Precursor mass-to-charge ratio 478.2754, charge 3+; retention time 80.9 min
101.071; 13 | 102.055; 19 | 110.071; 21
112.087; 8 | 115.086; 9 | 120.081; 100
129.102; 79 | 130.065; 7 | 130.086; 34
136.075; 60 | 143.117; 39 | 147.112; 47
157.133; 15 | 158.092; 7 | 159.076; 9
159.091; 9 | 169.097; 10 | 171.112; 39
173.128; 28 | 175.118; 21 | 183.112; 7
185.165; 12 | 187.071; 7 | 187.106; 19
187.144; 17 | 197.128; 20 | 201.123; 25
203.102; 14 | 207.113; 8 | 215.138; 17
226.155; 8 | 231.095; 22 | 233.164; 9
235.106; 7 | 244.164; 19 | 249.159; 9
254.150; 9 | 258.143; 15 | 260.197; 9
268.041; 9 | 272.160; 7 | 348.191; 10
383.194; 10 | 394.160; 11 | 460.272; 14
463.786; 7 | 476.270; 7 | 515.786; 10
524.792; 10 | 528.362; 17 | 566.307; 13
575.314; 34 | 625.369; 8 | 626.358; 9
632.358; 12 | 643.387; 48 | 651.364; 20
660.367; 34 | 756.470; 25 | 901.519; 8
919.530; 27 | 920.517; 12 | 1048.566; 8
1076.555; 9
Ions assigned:
* 147.112 = y1
* 244.164 = y2
* 528.362 = y4
* 643.387 = y5
* 756.470 = y6
* 919.530 = y7
* 460.272 = y7++
* 1048.566 = y8
* 524.792 = y8++
* 575.314 = y9++
* 660.367 = y11++
* 171.112 = b2
* 129.102 = y1-H2O
* 130.086 = y1-NH3
* 226.155 = y2-H2O
* 626.358 = y5-NH3
* 901.519 = y7-H2O
* 515.786 = y8-H2O++
* 566.307 = y9-H2O++
* 651.364 = y11-H2O++
* 143.117 = a2
* 187.144 = int(LT-CO)
* 197.128 = int(LT-H2O)
* 203.102 = int(TE-CO)
* 215.138 = int(LT)
* 231.095 = int(TE)
* 254.150 = int(GLT-H2O)
* 272.160 = int(GLT)
* 394.160 = int(TEY)
* 102.055 = imm E
* 112.087 = imm R-NH3
* 136.075 = imm Y
Candidates: {"LGLTEYLDRKPK": 0.99}
Molecular formula: C65H109N17O19
Calculated mass: 1431.8086 Da
Error: -2.9 ppm
Explained intensity: 62%
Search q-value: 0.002
Observed mass: 1431.804 Da
Cleavage: one end was not made by the enzyme
Residues the ladder does not order: R9-K10

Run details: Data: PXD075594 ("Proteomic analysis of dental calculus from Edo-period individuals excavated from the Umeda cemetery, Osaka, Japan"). Peptides were produced with trypsin as the protease. The spectra come from Q Exactive Plus, and fragmentation was by HCD.